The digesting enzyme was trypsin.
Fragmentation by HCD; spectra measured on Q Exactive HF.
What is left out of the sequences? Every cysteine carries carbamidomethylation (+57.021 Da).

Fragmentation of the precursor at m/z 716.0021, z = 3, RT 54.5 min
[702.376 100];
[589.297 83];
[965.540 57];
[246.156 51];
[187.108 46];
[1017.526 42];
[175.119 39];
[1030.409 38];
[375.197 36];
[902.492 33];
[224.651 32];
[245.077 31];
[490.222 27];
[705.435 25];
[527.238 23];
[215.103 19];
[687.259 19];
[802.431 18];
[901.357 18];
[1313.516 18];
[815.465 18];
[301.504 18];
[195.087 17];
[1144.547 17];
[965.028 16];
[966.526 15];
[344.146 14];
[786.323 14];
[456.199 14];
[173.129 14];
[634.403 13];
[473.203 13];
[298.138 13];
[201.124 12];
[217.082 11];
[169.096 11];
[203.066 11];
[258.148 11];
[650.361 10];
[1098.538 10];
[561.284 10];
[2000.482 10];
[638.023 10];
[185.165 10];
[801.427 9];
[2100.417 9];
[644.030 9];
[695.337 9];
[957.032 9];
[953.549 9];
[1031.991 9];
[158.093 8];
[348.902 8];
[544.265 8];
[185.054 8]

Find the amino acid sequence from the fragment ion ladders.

The precursor at m/z 716.0021, charge 3+, has a neutral mass of 2144.984 Da.

Beginning at water plus a proton (19.018), read the y ions from the C-terminus:
y1 175.119: +156.101 = R
y2 246.156: +71.037 = A
y3 375.197: +129.041 = E
y4 490.222: +115.025 = D
y5 589.297: +99.075 = V
y6 702.376: +113.079 = L/I
y7 815.465: +113.089 = L/I
y8 902.492: +87.027 = S
y9 1017.526: +115.034 = D
Between the last y ion and the whole peptide (MH+): 1128.47 = a stretch of undetermined residues

b series, reading in from the N-terminus, initial value a proton (1.007):
b2 195.087: +194.080 = a gap that could be G + H
b4 456.199: +261.112 = a gap that could be F + N
b5 527.238: +71.039 = A
b6 687.259: +160.021 = C(+57.02)
b7 786.323: +99.064 = V
b8 901.357: +115.034 = D
b9 1030.409: +129.052 = E

The complement of y 1017.526 lies 99.06 from b 1030.409: V

Result: <gap 194.080><gap 261.112>ACVDEVDSLLVDEAR, incomplete where a mass is shown. L is written for L/I.

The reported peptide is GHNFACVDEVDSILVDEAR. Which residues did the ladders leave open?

194.080 = GH (calculated 194.080)
261.112 = NF (calculated 261.111)
The whole peptide comes to 2144.980 Da, against 2144.984 measured.

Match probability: 99%
Labelled peaks:
y6	702.376
y5	589.297
y2	246.156
VD-CO internal	187.108
y9	1017.526
y1	175.119
b9	1030.409
y3	375.197
y8	902.492
DE internal	245.077
y4	490.222
b5	527.238
VD internal	215.103
b6	687.259
b8	901.357
b12-H2O	1313.516
y7	815.465
b2	195.087
VDE internal	344.146
b7	786.323
b4	456.199
SI-CO internal	173.129
y4-NH3	473.203
SI internal	201.124
DE-CO internal	217.082
DS internal	203.066
y1-NH3	158.093
DS-H2O internal	185.054